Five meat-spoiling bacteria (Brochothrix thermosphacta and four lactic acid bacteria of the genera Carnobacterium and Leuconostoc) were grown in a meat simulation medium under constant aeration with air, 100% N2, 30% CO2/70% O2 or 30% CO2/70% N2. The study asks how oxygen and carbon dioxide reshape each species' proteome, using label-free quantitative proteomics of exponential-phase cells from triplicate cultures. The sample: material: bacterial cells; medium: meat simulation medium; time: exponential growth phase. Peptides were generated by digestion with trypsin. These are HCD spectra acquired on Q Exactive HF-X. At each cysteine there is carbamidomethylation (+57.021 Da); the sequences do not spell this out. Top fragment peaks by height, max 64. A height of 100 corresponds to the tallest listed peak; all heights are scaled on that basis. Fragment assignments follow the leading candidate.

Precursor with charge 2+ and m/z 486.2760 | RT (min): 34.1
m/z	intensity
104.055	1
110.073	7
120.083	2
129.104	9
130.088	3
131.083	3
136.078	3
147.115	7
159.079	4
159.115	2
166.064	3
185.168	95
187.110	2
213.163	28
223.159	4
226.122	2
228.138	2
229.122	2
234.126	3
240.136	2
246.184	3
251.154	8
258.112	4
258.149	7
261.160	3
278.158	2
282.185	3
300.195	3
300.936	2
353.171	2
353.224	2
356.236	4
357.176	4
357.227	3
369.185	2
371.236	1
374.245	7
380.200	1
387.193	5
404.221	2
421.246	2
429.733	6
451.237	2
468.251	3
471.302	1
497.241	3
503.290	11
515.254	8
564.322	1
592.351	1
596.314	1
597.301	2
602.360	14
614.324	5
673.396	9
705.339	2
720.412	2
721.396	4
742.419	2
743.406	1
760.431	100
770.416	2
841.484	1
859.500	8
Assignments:
147.115,y1 +K
261.160,y2 +N
592.351,y5 +ALF
721.396,y6 +E
429.733,y7++ +H
251.154,b2 +LH
380.200,b3 +E
451.237,b4 +A
226.122,b4++
564.322,b5 +L
129.104,y1-H2O
130.088,y1-NH3
404.221,b7-H2O++
223.159,a2
110.073,immonium H
120.083,immonium F
Best hit: LHEALFNK
Assignment confidence: 0.90
Mods: none
Molecular formula: C45H70N12O12
Intensity explained: 14%
Backbone bonds with an ion: 7 of 7
Apparently also in the isolation window: LVSAVEQVK (2+, m/z 486.80): b2 213.163, y2 246.184, b3 300.195, b4 371.236, y3 374.245, y4 503.290, y5 602.360, y6 673.396, y7 760.431, y8 859.500